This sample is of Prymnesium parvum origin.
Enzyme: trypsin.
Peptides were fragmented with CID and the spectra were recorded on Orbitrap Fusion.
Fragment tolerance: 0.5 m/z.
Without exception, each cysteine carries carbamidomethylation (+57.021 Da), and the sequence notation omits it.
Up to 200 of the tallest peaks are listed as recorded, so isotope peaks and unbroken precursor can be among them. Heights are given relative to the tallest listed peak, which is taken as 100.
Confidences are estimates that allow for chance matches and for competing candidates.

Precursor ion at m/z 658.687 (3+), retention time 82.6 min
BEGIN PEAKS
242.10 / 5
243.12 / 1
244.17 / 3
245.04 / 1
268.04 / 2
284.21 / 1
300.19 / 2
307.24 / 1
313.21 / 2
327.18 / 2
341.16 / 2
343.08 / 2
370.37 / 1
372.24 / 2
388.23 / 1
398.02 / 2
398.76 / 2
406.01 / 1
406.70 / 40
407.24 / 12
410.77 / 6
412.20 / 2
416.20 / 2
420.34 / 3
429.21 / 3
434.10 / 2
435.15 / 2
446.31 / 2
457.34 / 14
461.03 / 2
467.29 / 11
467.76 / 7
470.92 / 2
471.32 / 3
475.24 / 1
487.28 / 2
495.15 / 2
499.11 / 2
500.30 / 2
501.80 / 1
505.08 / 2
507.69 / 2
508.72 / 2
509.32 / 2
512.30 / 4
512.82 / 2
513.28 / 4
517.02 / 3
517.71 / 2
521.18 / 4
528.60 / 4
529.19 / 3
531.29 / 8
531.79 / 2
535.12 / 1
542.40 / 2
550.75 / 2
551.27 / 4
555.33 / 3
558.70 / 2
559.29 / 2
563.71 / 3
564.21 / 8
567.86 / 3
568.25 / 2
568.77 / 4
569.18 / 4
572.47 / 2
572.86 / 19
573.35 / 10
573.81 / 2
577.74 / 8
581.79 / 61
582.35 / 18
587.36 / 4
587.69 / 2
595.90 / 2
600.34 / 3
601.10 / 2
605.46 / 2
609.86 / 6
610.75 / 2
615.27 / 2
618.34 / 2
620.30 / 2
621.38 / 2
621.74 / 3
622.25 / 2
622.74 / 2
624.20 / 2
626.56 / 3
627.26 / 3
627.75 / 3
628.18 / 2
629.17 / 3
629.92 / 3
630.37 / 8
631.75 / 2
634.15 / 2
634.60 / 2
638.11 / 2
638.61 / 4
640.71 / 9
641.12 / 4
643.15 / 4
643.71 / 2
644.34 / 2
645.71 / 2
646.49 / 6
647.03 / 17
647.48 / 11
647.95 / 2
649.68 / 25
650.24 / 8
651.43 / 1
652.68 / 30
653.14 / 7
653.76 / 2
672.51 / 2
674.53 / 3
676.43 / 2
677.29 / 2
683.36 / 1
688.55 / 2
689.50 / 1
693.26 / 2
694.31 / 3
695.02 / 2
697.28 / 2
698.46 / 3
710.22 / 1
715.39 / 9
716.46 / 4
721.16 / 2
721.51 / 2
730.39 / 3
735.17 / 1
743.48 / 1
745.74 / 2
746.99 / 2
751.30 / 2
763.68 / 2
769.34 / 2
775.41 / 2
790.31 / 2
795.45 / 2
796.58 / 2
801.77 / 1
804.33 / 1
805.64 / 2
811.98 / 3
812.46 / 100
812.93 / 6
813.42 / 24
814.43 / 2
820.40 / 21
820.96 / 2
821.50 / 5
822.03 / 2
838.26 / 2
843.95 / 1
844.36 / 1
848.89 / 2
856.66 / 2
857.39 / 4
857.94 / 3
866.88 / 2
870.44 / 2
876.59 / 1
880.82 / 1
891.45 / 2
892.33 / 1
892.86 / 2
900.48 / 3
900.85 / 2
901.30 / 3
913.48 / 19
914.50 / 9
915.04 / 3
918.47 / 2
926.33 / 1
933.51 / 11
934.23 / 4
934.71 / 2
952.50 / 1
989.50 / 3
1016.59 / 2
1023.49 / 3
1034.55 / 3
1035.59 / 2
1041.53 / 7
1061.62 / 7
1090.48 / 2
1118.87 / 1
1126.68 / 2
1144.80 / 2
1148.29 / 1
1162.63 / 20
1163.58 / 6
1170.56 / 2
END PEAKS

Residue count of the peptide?
18 amino acid residues.

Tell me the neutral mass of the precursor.
That works out to 1973.039 Da: (m/z − 1.00728) × 3.

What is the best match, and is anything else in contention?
{"KNPFYAVIQTPGANNAIR": "99%"}

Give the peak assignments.
587.36 [y5], 715.39 [y7], 812.46 [y8], 406.70 [y8++], 913.48 [y9], 457.34 [y9++], 1041.53 [y10], 577.74 [y11++], 820.40 [b7], 933.51 [b8], 467.29 [b8++], 1061.62 [b9], 1162.63 [b10], 581.79 [b10++], 630.37 [b11++], 572.86 [b10-H2O++], 652.68 [prec-H2O+++], 716.46 [y7 iso1], 914.50 [y9 iso1], 1163.58 [b10 iso1]

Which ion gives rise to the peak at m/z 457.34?
Ion: y9++. m/z: 457.34. Corresponds to the last 9 residues (TPGANNAIR), charge 2+.

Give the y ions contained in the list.
y5, y7, y8, y9, y10 and y11.

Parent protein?
Uncharacterized protein (AB1Y20_016722, A0AB34IBW7), residues 215 to 232.